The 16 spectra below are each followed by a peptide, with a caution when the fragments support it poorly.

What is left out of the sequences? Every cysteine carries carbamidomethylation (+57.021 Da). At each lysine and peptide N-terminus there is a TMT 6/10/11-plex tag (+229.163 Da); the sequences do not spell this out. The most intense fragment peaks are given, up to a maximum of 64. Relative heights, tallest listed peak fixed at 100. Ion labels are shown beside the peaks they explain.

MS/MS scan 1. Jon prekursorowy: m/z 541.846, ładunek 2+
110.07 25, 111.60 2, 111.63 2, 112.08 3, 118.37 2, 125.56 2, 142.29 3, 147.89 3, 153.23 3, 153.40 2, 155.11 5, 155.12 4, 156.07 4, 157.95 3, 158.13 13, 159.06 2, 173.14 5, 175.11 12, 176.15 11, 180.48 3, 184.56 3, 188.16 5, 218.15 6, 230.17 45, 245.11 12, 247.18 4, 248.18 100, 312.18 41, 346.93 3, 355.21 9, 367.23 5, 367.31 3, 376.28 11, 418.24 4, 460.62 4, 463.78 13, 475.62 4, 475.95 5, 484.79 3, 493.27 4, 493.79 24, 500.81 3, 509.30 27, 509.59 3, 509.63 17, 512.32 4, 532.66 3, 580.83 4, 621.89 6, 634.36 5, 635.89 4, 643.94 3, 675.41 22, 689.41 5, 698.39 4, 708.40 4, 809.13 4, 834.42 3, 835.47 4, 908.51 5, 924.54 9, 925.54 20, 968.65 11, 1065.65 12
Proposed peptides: none found

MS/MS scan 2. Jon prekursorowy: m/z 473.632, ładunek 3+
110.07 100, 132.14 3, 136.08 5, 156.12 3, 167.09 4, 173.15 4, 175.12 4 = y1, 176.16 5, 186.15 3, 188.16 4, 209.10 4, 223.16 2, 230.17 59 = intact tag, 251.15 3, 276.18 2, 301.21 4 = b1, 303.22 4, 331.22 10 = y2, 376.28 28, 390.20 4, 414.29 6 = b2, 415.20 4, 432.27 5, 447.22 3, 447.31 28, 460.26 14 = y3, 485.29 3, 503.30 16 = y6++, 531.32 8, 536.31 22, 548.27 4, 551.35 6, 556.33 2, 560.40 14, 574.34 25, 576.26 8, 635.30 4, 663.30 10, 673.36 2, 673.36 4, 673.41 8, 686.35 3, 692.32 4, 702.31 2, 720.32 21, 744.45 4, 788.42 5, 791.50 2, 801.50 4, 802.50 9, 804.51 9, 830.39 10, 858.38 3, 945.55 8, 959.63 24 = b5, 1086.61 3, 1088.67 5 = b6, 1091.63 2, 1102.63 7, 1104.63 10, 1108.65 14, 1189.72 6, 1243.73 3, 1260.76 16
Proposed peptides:
#1 ALTSKERR [about even]

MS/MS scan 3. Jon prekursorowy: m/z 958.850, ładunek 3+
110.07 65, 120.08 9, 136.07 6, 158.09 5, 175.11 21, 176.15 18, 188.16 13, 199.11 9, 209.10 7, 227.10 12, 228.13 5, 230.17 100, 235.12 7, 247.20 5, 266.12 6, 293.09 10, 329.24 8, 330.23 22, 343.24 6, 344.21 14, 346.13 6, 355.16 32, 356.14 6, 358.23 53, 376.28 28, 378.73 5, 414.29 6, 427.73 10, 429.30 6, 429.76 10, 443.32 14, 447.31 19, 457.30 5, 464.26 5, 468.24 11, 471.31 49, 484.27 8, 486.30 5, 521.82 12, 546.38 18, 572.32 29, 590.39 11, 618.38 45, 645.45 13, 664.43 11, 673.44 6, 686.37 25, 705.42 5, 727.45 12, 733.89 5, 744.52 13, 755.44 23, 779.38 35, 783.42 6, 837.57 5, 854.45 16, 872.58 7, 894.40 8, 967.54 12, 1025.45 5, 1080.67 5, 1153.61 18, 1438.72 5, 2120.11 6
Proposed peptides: no peptide assigned

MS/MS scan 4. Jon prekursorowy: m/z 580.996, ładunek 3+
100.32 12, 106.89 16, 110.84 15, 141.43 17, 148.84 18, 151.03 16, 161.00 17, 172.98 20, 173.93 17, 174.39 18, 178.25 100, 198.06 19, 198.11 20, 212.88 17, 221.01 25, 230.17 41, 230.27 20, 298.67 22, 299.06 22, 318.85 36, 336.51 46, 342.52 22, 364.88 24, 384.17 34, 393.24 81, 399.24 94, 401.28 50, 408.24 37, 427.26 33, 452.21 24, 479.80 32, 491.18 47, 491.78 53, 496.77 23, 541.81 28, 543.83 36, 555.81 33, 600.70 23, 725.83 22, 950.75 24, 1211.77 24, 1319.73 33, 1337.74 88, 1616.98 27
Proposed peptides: unidentified

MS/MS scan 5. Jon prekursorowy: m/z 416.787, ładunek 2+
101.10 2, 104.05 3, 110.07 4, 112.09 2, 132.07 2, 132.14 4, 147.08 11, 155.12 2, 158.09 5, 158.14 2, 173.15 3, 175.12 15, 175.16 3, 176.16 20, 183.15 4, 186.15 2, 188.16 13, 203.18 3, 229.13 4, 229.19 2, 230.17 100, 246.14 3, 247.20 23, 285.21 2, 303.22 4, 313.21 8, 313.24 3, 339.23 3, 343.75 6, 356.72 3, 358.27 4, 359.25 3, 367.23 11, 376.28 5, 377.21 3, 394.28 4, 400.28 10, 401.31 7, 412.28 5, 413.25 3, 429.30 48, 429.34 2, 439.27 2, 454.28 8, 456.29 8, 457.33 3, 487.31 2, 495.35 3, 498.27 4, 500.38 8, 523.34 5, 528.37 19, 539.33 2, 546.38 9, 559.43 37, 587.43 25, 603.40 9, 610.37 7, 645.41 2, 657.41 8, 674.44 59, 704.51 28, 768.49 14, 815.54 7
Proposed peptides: unknown

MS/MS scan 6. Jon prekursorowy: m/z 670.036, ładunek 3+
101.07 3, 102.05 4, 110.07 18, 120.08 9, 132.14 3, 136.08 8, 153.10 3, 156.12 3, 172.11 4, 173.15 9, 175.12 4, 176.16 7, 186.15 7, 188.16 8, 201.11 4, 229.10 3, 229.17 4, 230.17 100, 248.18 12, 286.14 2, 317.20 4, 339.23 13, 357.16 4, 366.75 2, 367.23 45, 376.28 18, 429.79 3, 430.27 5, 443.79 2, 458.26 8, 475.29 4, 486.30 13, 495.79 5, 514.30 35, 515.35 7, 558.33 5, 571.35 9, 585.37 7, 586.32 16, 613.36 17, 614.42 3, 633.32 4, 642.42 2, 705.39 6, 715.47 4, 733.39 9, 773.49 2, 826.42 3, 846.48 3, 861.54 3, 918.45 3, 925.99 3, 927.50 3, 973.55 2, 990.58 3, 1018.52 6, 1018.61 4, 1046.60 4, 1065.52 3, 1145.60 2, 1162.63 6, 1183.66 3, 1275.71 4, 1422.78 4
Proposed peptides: no peptide assigned

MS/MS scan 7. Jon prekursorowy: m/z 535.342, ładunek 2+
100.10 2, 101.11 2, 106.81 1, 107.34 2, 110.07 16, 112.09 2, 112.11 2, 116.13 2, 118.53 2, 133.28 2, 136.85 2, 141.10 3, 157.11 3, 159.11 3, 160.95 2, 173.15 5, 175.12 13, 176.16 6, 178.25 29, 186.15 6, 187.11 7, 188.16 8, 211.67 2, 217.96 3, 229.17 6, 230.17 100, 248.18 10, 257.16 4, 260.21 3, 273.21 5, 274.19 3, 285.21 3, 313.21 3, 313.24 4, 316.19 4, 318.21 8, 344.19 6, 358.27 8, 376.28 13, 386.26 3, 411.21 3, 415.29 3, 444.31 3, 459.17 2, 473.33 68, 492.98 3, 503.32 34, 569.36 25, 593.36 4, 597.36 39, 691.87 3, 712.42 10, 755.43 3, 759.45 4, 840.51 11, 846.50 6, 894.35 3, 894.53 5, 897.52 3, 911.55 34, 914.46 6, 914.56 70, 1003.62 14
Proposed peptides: unidentified

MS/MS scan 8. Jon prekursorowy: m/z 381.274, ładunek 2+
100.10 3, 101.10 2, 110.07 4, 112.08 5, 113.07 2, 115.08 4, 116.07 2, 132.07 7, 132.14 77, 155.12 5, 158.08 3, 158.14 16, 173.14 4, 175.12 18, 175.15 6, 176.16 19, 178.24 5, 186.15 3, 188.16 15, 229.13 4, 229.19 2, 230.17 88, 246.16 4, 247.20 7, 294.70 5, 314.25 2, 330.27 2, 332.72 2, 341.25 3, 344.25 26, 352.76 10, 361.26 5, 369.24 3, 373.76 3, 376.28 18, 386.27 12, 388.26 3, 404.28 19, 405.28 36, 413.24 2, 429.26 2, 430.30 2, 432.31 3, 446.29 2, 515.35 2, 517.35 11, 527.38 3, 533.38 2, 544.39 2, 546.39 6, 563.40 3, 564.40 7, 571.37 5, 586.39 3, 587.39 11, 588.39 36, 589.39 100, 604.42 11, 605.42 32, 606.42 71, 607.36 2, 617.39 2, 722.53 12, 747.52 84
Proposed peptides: no confident match

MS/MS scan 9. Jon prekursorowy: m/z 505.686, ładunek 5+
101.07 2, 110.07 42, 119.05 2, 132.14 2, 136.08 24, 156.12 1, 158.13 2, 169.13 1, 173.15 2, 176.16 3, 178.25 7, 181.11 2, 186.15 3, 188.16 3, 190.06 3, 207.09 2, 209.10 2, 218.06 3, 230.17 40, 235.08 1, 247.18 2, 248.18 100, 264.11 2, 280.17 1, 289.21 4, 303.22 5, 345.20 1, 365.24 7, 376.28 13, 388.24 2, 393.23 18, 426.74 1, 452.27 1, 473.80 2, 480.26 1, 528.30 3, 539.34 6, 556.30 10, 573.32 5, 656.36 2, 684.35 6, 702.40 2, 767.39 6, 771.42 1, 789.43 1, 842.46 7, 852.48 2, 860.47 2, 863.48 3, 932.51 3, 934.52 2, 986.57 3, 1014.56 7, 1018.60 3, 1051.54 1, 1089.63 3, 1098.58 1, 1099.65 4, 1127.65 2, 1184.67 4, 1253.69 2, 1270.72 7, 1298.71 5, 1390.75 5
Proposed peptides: none found

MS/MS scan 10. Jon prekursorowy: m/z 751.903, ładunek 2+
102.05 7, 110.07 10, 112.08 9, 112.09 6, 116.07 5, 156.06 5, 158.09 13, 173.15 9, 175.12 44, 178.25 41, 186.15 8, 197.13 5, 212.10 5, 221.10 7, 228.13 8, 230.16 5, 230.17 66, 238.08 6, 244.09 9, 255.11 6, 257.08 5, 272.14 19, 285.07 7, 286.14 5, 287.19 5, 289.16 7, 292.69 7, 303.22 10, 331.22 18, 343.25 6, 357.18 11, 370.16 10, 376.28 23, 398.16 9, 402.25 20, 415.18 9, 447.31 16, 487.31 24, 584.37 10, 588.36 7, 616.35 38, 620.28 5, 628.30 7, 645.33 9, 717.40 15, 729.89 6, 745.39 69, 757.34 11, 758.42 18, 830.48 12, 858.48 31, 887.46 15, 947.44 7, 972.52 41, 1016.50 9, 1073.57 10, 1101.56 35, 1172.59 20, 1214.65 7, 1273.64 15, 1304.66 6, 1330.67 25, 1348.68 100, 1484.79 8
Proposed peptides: no confident match

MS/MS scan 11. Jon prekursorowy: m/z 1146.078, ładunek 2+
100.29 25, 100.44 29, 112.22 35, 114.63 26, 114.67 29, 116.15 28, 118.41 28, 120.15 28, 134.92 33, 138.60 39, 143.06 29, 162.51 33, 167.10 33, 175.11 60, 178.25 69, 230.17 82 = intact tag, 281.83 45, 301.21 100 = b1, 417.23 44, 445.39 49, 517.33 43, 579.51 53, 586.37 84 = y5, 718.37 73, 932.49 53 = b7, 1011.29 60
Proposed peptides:
#1 AVEGCVSASQAATEDGQLLR [about even]

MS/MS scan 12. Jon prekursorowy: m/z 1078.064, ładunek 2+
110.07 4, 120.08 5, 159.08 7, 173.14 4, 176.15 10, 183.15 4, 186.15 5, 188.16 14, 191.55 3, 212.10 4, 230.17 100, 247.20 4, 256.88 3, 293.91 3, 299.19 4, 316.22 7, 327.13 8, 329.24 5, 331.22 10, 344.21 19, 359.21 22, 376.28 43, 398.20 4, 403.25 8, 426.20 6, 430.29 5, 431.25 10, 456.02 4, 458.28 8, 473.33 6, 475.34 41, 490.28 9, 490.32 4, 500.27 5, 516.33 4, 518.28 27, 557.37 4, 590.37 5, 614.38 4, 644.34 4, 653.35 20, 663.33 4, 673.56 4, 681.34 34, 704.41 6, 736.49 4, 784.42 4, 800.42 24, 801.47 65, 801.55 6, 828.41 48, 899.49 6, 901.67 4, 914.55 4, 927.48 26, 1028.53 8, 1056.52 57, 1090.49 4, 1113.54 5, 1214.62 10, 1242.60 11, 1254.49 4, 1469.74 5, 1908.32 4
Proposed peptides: none found

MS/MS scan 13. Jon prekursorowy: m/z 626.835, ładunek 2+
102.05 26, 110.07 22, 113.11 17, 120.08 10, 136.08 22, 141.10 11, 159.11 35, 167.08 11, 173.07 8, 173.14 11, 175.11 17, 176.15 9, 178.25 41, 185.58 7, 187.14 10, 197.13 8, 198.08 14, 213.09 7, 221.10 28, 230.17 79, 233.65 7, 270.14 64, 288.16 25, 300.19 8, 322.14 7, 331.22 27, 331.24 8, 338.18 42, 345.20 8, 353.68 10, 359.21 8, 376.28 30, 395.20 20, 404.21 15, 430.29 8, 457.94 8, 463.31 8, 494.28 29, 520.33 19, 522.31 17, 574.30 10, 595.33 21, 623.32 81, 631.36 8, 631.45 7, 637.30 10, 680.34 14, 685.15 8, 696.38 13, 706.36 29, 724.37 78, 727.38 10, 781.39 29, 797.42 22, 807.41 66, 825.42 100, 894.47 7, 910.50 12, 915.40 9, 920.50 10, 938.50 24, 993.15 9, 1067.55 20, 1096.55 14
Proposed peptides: not identified

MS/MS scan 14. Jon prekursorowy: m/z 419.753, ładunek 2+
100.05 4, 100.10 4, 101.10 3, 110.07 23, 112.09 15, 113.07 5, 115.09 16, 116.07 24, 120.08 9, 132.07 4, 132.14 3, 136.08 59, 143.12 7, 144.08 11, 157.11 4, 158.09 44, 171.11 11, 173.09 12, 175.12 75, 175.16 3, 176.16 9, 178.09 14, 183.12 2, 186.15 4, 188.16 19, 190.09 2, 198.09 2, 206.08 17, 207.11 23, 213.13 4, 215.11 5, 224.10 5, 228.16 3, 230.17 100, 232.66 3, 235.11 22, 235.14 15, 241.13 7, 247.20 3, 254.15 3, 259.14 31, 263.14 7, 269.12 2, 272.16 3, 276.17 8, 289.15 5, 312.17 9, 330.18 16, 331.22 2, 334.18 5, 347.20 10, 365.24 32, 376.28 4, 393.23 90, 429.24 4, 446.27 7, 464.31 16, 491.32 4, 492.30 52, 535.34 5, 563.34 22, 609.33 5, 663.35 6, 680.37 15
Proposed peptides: unknown

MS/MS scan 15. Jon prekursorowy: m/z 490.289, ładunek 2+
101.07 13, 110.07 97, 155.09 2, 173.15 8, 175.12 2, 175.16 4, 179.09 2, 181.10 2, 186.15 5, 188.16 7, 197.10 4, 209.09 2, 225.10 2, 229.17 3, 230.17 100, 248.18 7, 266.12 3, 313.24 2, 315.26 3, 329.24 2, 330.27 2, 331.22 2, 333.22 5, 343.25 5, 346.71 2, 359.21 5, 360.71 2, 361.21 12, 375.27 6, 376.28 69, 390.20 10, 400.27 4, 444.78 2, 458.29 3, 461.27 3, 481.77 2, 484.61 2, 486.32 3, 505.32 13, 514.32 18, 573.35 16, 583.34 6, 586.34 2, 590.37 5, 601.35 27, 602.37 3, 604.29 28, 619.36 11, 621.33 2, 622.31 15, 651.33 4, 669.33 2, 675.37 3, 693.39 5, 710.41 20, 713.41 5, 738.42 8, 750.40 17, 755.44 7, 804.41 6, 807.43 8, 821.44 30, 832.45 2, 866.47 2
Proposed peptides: none found

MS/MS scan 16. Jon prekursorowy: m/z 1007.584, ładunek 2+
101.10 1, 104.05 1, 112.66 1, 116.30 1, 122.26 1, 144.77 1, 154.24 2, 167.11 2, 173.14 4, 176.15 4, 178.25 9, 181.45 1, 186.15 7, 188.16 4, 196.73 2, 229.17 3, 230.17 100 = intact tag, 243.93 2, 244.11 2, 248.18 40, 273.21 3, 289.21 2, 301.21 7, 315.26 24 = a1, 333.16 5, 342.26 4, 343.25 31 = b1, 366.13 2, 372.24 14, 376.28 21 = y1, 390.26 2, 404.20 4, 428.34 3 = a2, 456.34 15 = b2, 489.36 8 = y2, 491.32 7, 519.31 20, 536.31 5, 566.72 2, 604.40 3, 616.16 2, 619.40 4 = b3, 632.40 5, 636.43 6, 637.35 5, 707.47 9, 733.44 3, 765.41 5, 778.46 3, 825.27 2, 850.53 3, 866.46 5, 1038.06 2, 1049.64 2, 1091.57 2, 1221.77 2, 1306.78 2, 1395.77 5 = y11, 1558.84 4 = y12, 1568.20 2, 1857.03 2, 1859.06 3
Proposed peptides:
#1 LLYPLPPSADDNLK [about even]

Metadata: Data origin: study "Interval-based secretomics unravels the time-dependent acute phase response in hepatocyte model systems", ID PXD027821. The biological material was derived from Homo sapiens. Peptides were generated by digestion with trypsin. Tandem mass spectra were obtained on Q Exactive.